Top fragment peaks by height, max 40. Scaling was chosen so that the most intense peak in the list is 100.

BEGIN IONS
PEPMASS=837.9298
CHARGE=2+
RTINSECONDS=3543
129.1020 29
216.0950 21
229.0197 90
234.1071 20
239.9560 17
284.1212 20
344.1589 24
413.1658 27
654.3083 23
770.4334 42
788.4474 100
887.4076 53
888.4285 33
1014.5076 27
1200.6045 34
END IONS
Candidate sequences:
  KSTSLASIPGEEIQQS [about even, 60%]
Peak identities: 788.4474 = b8, 887.4076 = y8, 770.4334 = b8-H2O, 1200.6045 = b12, 413.1658 = PGEE internal, 344.1589 = y3-H2O, 654.3083 = PGEEIQ internal, 216.0950 = y2-H2O, 234.1071 = y2

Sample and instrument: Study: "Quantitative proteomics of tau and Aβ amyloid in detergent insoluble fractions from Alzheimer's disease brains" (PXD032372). Sample from Homo sapiens. Recorded for this sample: material: frontal cortex; clinical group: Alzheimer's disease. Proteins were proteolysed with Lys-N. Peptides were fragmented with HCD and the spectra were recorded on Orbitrap Eclipse.